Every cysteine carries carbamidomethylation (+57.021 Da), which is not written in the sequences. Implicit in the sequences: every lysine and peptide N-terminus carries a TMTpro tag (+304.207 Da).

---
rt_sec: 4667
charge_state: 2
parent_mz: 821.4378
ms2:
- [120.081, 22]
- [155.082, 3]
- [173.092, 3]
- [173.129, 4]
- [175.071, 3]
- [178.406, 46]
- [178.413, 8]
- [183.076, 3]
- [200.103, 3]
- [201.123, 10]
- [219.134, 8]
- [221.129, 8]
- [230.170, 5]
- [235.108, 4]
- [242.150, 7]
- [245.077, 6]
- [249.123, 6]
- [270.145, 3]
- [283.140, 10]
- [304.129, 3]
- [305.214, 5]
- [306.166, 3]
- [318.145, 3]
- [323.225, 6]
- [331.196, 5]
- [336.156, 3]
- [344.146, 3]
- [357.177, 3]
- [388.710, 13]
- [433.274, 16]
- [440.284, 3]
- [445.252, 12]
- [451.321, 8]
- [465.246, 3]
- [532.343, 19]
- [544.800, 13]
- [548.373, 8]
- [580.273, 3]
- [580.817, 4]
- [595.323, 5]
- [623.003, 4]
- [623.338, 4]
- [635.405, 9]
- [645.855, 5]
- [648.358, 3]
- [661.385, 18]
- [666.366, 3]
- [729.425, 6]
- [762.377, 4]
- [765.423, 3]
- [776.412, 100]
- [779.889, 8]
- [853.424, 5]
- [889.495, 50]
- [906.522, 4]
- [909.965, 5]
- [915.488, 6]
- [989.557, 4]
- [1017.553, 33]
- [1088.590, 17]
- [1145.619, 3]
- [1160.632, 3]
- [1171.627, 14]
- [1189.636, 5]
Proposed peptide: QVEDLQATFSSI
Match probability: 99%
Other contenders: none
Molecular formula: C66[13C]7H117N15[15N]2O25
Precursor mass error: +1.7 ppm
Share of listed intensity explained: 61%
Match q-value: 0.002
Protein match: Perilipin-3 (PLIN3, O60664)
Position in protein: 365-376
Species: Homo sapiens
Precursor neutral mass: 1640.861 Da
Peptide ends: one end was not made by the enzyme
Order not fixed by the main ion series: S11-I12
Peak annotations:
* 219.134 = y2
* 306.166 = y3
* 433.274 = b1
* 532.343 = b2
* 661.385 = b3
* 776.412 = b4
* 889.495 = b5
* 1017.553 = b6
* 1088.590 = b7
* 1189.636 = b8
* 201.123 = y2-18
* 1171.627 = b8-18
* 989.557 = a6
* 155.082 = internal AT-18
* 173.092 = internal AT
* 175.071 = internal SS
* 200.103 = internal QA
* 221.129 = internal TF-28
* 235.108 = internal FS
* 242.150 = internal LQ
* 245.077 = internal ED
* 249.123 = internal TF
* 318.145 = internal TFS-18
* 336.156 = internal TFS
* 344.146 = internal VED
* 357.177 = internal DLQ
* 120.081 = Imm-F
* 305.214 = whole tag

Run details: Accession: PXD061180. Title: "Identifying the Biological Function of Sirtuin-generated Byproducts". The origin of the sample is Homo sapiens. The sample: strain: HCT116; material: cell lysate; extract: soluble fraction after 48-58 °C heat gradient; multiplexed treatments: water control, O-acetyl-ADP-ribose, ADP-ribose, nicotinamide, NAD, AMP (1 mM each). Peptides were produced with trypsin as the protease. Peptides were fragmented with HCD and the spectra were recorded on Orbitrap Fusion Lumos.